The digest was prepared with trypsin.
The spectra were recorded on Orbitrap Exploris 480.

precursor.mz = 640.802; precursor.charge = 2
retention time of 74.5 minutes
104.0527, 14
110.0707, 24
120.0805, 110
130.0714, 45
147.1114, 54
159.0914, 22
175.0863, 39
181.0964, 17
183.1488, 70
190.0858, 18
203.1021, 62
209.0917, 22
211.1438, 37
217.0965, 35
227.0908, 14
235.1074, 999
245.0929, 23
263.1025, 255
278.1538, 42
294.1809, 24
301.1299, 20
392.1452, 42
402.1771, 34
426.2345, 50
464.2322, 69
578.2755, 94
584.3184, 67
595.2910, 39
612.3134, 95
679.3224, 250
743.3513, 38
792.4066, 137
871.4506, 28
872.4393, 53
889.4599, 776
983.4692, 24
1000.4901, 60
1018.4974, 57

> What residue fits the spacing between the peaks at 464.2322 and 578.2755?
The gap equals 114.0433 and corresponds to asparagine (N), which has a residue mass of 114.0429.

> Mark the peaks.
| m/z | ion |
|---|---|
| 104.0527 | M immonium |
| 120.0805 | F immonium |
| 147.1114 | y1 |
| 159.0914 | W immonium |
| 183.1488 | internal PL-CO |
| 211.1438 | internal PL |
| 235.1074 | a2 |
| 245.0929 | b2-H2O |
| 263.1025 | b2 |
| 278.1538 | y2 |
| 301.1299 | internal NW |
| 392.1452 | b3 |
| 402.1771 | internal TNW |
| 426.2345 | internal PLTN |
| 464.2322 | y3 |
| 578.2755 | y4 |
| 612.3134 | internal PLTNW |
| 679.3224 | y5 |
| 743.3513 | internal PLTNWM |
| 792.4066 | y6 |
| 871.4506 | y7-H2O |
| 872.4393 | y7-NH3 |
| 889.4599 | y7 |
| 1000.4901 | y8-H2O |
| 1018.4974 | y8 |

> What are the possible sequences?
1. DFEPLTNWMK, probability 0.99

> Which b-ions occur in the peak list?
b2 and b3.

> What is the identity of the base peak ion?
m/z 235.1074 is assigned as a2, that is, the first 2 residues (DF), charge 1+, minus CO.